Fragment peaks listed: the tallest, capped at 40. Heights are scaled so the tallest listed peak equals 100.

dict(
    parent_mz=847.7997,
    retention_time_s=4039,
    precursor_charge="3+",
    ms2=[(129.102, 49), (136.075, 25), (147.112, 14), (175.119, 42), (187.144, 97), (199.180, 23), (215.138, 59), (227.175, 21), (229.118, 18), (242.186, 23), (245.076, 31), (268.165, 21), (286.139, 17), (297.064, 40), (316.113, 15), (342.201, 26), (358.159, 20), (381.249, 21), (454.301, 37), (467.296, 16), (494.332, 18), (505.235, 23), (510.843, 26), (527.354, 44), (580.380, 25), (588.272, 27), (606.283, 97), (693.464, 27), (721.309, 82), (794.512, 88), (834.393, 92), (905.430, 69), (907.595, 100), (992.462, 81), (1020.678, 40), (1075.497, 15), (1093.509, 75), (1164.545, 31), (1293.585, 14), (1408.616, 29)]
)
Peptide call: TILKAPGIILLDEATSALDTSNER
Chance of being right: 99%
Modifications: none | Chemical formula: C110H189N29O39 | Monoisotopic mass: 2540.3697 Da | Intensity explained: 87% | Taxon: Homo sapiens | Stretches of unproven order: T1-I2, L3-A5, P6-I8, S21-E23
Assigned peaks: 907.595 = b(9)+, 606.283 = y(5)+, 187.144 = a(2)+, 834.393 = y(7)+, 794.512 = b(8)+, 721.309 = y(6)+, 992.462 = y(9)+, 1093.509 = y(10)+, 905.430 = y(8)+, 215.138 = b(2)+, 527.354 = b(5)+, 175.119 = y(1)+, 1020.678 = b(10)+, 454.301 = b(9)++, 245.076 = int DE, 1164.545 = y(11)+, 1408.616 = y(13)+, 588.272 = y(5)-H2O+, 510.843 = b(10)++, 342.201 = int LLD, 242.186 = int LK, 199.180 = int IL-CO, 505.235 = y(4)+, 381.249 = int PGII, 227.175 = int IL, 268.165 = int PGI, 358.159 = int LDE, 494.332 = int PGIIL, 229.118 = int LD, 316.113 = int DEA, 1075.497 = y(10)-H2O+, 1293.585 = y(12)+

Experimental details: The material is from Homo sapiens. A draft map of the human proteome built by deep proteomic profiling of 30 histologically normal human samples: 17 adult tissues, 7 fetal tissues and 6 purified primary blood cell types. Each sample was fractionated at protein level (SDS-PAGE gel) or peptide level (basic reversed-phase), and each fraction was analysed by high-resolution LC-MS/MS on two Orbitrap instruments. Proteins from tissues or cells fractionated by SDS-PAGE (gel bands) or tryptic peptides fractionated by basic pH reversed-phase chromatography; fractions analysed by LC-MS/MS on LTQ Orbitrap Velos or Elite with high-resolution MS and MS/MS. The sample: clinical group: histologically normal; time: fetal; material: testis; extract: basic reversed-phase peptide fractionation; method: basic reversed-phase fractionation, LTQ Orbitrap Elite; fraction: 14. Proteolysis: trypsin. Fragmented by HCD.